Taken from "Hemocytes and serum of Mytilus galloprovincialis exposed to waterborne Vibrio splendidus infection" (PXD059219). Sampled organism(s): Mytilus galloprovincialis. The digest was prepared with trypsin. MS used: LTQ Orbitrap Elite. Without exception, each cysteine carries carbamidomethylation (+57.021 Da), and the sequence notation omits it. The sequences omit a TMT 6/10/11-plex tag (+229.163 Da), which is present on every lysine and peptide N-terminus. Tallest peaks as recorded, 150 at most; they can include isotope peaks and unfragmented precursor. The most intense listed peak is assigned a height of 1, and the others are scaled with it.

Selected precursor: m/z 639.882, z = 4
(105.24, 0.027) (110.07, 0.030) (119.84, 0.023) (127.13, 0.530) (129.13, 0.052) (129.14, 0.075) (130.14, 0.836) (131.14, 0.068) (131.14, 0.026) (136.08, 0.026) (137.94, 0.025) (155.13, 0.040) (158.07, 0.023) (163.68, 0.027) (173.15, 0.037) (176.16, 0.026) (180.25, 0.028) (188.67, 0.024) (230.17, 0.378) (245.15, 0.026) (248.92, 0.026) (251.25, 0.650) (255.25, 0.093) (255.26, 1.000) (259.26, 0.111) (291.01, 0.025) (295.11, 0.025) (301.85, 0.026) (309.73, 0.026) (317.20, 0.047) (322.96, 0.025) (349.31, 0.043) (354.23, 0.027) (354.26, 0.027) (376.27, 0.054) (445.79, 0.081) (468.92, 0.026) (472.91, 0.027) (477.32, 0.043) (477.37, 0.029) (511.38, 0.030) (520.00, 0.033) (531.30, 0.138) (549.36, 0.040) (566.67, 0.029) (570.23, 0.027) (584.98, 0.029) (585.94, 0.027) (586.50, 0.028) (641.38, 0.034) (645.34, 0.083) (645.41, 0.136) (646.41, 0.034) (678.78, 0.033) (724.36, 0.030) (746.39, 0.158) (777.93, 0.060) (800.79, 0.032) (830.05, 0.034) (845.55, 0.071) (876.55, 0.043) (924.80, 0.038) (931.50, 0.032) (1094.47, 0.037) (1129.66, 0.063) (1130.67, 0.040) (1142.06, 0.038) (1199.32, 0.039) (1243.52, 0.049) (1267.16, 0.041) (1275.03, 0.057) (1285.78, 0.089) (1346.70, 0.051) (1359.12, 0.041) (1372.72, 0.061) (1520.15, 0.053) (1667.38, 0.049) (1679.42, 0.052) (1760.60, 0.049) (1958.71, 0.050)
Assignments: reporter ion 127.13, reporter ion 129.13, reporter ion 129.14, reporter ion 130.14, reporter ion 131.14, reporter ion 131.14, whole tag 230.17, b1 317.20, y1 376.27, y2 477.32, b3 531.30, b4 645.34, y4 645.41, y4 13C 646.41, b5 746.39, b11(2+) 777.93, y8 1285.78
Peptide: SVDNTPAKPADKPATK (confidence 90%)
Calculated mass: 2555.5094 Da | Share of listed intensity explained: 41% | Bond coverage: 9 of 15 | From protein: Leucine-rich repeat-containing protein 16 (MGAL_10B003826, A0A8B6BI20) | Position in protein: 1042-1057 | Observed mass: 2555.499 Da | Order not shown by the fragments: V2-D3, P6-K8, P9-D11, P13-A14